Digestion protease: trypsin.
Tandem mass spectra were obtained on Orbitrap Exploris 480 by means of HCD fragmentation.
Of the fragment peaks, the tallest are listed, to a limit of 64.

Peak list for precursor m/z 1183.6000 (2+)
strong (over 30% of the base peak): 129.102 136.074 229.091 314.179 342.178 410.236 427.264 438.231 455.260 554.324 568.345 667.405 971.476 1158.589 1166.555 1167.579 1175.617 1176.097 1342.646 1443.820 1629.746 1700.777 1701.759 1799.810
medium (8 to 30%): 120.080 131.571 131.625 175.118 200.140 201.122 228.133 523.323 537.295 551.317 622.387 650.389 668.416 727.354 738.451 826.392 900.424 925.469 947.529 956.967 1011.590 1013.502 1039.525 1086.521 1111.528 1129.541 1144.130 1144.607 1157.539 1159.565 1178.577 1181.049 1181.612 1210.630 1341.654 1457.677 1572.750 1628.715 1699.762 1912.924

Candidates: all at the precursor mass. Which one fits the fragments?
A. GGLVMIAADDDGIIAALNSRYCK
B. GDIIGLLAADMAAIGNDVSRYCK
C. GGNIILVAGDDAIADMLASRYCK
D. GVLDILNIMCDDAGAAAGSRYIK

Best fit: C
b and y ions with a match: 2 for A, 0 for B, 13 for C and 2 for D.

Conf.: 0.99
Fragment matches: b4 = 342.178, b5 = 455.260, y1-18 = 129.102, b6 = 568.345, a4 = 314.179, b7 = 667.405, b3 = 229.091, y8 = 971.476, imm. Y = 136.074, a5 = 427.264, b5-17 = 438.231, y16 = 1699.762, b6-17 = 551.317, y15 = 1628.715, y6 = 727.354, y10 = 1157.539, y12 = 1341.654, b7-17 = 650.389, int(VAG) = 228.133, y9 = 1086.521, b8 = 738.451